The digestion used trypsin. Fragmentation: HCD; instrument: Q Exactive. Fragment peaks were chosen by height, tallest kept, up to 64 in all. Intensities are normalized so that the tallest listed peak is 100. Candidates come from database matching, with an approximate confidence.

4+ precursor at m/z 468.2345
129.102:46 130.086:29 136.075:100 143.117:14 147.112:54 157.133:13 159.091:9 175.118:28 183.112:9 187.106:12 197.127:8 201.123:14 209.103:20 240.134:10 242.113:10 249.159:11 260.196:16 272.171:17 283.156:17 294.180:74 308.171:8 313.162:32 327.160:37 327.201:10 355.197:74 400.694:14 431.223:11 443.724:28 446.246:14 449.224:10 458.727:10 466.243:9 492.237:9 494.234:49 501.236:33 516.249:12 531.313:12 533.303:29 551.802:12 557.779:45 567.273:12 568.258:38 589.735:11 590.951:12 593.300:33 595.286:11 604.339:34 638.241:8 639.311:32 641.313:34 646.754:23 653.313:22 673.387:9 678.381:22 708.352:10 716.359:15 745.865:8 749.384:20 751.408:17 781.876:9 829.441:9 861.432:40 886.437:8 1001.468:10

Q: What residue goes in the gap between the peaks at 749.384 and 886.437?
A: Observed 137.053, residue mass 137.059, matched to histidine (H).

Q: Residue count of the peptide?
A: Number of residues: 16.

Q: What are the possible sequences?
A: VAHGEVYLDHC[+57.0215]ESLLK
Probability: 99%

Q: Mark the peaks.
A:
129.102 → y1-H2O
130.086 → y1-NH3
136.075 → immonium Y
143.117 → a2
147.112 → y1
260.196 → y2
308.171 → b3
443.724 → y7²⁺
492.237 → y8-H2O²⁺
494.234 → b5
501.236 → y8²⁺
557.779 → y9²⁺
567.273 → y14³⁺
590.951 → y15³⁺
593.300 → b6
639.311 → y10²⁺
749.384 → y6
781.876 → y13²⁺
886.437 → y7
1001.468 → y8

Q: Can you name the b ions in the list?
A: b3, b5 and b6.

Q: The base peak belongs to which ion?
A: Identity of m/z 136.075: immonium Y - the immonium ion of tyrosine.